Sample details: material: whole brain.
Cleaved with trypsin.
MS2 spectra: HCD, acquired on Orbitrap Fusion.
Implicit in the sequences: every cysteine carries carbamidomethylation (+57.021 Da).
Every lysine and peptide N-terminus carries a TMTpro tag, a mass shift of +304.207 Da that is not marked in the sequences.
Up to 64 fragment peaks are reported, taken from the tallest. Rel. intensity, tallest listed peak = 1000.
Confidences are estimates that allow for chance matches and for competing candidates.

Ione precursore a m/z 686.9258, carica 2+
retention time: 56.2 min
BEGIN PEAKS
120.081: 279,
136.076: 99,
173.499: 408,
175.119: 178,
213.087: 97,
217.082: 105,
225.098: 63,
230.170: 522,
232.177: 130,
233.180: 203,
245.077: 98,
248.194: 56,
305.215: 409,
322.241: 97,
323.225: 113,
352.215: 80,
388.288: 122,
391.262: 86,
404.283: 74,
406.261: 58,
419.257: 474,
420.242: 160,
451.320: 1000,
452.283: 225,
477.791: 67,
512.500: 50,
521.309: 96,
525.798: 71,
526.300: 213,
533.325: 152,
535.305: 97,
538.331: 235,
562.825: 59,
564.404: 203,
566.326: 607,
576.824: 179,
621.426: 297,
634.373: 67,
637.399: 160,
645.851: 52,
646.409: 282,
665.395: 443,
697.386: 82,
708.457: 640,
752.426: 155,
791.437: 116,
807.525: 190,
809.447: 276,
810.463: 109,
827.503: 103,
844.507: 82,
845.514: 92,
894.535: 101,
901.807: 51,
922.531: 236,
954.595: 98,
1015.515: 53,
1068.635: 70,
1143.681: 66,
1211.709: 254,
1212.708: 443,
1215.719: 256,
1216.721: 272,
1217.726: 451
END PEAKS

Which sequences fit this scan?
NFVSGIK 99%

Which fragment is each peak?
  451.320 y1
  564.404 y2
  621.426 y3
  708.457 y4
  807.525 y5
  954.595 y6
  419.257 b1
  566.326 b2
  665.395 b3
  752.426 b4
  809.447 b5
  922.531 b6
  791.437 b5-H2O
  391.262 a1
  538.331 a2
  637.399 a3
  894.535 a6
  120.081 imm(F)
  305.215 cleaved tag

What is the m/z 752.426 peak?
Identity of m/z 752.426: b4 - the first 4 residues (NFVS), charge 1+.

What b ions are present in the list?
b1, b2, b3, b4, b5 and b6.

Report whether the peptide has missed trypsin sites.
No.